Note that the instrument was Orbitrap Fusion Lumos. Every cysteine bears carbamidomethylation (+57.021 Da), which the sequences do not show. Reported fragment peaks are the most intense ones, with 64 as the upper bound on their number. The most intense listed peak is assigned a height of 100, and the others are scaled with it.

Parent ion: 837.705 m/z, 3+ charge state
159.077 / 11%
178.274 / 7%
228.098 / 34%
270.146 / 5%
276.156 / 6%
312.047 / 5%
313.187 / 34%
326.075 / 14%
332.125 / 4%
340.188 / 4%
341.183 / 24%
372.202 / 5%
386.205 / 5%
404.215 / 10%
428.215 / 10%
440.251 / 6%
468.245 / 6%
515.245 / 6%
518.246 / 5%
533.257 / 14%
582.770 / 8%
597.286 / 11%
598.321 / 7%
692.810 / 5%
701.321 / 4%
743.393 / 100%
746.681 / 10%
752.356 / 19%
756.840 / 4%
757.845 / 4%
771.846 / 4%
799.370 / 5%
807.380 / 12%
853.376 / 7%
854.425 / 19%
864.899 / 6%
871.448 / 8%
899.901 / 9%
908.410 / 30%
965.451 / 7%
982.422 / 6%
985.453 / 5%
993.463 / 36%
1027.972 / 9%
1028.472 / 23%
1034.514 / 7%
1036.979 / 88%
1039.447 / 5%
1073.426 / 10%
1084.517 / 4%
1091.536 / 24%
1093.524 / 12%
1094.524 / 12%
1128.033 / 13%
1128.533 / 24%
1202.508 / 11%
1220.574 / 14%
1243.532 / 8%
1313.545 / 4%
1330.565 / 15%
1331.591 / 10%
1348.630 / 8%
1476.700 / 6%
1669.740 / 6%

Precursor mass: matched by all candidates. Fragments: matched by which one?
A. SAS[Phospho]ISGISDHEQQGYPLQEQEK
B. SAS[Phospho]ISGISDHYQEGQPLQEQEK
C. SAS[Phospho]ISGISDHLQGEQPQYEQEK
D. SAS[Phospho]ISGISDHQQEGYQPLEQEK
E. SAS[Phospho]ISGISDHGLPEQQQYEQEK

Candidate D.

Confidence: 95%
Peaks accounted for: [(159.08, "b2+"), (228.10, "b3-H3PO4+"), (276.16, "y2+"), (326.08, "b3+"), (340.19, "PLE internal"), (341.18, "b4-H3PO4+"), (372.20, "y6++"), (386.21, "y3-H2O+"), (404.22, "y3+"), (428.22, "b5-H3PO4+"), (468.25, "QPLE internal"), (515.25, "y4-H2O+"), (533.26, "y4+"), (597.29, "b12-H3PO4++"), (598.32, "b7-H3PO4+"), (743.39, "y6+"), (771.85, "b15-H3PO4++"), (807.38, "y13++"), (854.43, "y7-NH3+"), (864.90, "y14++"), (871.45, "y7+"), (899.90, "y15-NH3++"), (908.41, "y15++"), (993.46, "y17++"), (1027.97, "y18-H2O++"), (1028.47, "y18-NH3++"), (1034.51, "y8+"), (1036.98, "y18++"), (1084.52, "y19-H2O++"), (1091.54, "y9+"), (1093.52, "y19++"), (1128.03, "y20-H3PO4++"), (1128.53, "y20-H3PO4++ isotope"), (1220.57, "y10+"), (1348.63, "y11+"), (1476.70, "y12+")]